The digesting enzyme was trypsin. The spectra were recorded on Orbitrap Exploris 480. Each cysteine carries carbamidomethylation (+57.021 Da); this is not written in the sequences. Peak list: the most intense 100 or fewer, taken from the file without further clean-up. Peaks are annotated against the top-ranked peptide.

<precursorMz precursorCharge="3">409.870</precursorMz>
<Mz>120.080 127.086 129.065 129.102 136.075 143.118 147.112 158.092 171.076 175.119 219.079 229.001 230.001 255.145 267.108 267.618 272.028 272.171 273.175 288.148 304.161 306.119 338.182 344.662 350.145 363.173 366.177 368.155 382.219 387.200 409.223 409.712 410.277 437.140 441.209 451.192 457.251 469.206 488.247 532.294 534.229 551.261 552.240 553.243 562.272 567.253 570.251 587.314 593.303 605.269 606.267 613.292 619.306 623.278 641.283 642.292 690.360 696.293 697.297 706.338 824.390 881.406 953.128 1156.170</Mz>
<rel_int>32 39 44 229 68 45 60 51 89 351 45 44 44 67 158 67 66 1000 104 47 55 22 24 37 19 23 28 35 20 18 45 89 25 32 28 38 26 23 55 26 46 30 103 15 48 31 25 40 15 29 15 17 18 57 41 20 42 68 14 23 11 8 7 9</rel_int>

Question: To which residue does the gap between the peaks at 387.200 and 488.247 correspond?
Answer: Difference 101.047, in line with threonine (T) (residue mass 101.048).

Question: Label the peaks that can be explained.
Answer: 175.12 is y1, 272.17 is y2, 387.20 is y3, 488.25 is y4, 587.31 is y5, 267.11 is b2, 368.16 is b3, 469.21 is b4, 570.25 is b5, 641.28 is b6, 158.09 is y1-NH3, 255.15 is y2-NH3, 350.15 is b3-H2O, 451.19 is b4-H2O, 552.24 is b5-H2O, 623.28 is b6-H2O, 441.21 is a4, 613.29 is a6, 273.18 is y2 iso1, 553.24 is b5-H2O iso1, 642.29 is b6 iso1

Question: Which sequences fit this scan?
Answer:
#1 HETTTAVTDPR: secure

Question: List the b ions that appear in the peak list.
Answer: b2, b3, b4, b5 and b6.

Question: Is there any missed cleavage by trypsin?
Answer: None.